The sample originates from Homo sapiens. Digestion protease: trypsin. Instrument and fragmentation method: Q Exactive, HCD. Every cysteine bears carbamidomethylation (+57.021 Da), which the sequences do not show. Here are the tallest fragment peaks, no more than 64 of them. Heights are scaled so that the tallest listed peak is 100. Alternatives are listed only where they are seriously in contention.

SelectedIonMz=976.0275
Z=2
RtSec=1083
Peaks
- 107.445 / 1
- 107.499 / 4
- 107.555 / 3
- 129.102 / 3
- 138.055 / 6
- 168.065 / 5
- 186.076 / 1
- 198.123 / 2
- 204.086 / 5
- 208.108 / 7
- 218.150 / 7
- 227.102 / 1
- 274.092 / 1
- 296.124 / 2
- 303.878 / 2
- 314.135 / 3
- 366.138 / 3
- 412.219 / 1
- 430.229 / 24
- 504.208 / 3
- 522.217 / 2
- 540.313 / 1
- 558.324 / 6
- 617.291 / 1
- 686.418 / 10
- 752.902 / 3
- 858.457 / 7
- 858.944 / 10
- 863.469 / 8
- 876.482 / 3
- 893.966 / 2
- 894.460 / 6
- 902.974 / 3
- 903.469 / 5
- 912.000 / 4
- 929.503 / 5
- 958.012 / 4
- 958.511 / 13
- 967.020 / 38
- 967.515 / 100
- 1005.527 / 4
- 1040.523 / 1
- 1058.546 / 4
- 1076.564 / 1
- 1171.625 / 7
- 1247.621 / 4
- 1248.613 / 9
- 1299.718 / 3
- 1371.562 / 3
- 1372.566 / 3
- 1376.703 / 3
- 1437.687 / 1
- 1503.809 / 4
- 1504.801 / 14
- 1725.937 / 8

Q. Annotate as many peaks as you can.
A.
- 218.15: y2 +AK
- 430.23: y4 +PD
- 558.32: y5 +K
- 686.42: y6 +K
- 929.50: y9 +AGD
- 1058.55: y10 +E
- 1171.63: y11 +L
- 1299.72: y12 +K
- 1725.94: y16
- 863.47: y16(2+)
- 912.00: y17(2+) +P
- 902.97: b17(2+)
- 129.10: y1-H2O
- 412.22: y4-H2O
- 540.31: y5-H2O
- 208.11: b2-H2O
- 522.22: b5-NH3
- 876.48: b8-NH3
- 1005.53: b9-NH3
- 1076.56: b10-NH3
- 1247.62: b12-H2O
- 1248.61: b12-NH3
- 1376.70: b13-NH3
- 1503.81: b14-H2O
- 1504.80: b14-NH3
- 752.90: b14-NH3(2+)
- 858.94: b16-NH3(2+)
- 893.97: b17-H2O(2+)
- 894.46: b17-NH3(2+)
- 198.12: a2
- 967.02: parent-H2O(2+)
- 967.52: parent-NH3(2+)
- 227.10: int PE
- 296.12: int PES-H2O
- 314.14: int PES
- 903.47: b17(2+) isotope

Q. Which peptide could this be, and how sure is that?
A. QPPESLKLEAGDKKPDAK, probability 0.99

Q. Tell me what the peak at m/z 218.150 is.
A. The identity of the m/z 218.150 peak is y2: the last 2 residues (AK), charge 1+.

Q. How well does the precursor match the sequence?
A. The m/z should be 976.0284 in theory, so the error is -0.9 ppm.

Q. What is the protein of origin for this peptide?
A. NADH dehydrogenase [ubiquinone] iron-sulfur protein 3, mitochondrial (NDUFS3, O75489), residues 247 to 264.

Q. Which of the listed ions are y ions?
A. y2, y4, y5, y6, y9, y10, y11, y12, y16 and y17.